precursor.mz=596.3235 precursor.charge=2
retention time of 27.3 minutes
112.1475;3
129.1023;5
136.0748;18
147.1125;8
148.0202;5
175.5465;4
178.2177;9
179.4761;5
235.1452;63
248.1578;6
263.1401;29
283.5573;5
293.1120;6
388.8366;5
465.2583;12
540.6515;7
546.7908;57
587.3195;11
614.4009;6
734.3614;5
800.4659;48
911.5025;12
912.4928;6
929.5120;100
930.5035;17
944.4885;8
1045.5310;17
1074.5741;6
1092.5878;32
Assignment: VYEGERPLTK
Confidence in the match: confident, 99%
Chemical formula: C53H86N14O17
Precursor error: +2.4 ppm
Share of listed intensity explained: 81%
Backbone bonds with an ion: 6 of 9
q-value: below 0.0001
Organism: Mus musculus
Stretches of unproven order: G4-E5, R6-L8
Assigned peaks: 929.51 (y8); 235.15 (a2); 546.79 (y9++); 800.47 (y7); 263.14 (b2); 136.07 (immonium Y); 1045.53 (b9); 465.26 (y8++); 911.50 (y8-H2O); 587.32 (precursor-H2O++); 147.11 (y1); 944.49 (b8); 1074.57 (y9-H2O); 293.11 (internal YE); 912.49 (y8-NH3); 248.16 (y2); 614.40 (y5); 129.10 (y1-H2O)

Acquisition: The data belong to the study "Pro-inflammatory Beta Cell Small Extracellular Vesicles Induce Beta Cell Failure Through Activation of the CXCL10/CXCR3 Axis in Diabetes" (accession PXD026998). This sample is of Mus musculus origin. Sample conditions: strain: MIN6; material: small extracellular vesicles from beta cells; treatment: pro-inflammatory cytokines. Enzyme used for proteolysis: trypsin. Spectra were recorded on Orbitrap Fusion Lumos using HCD fragmentation.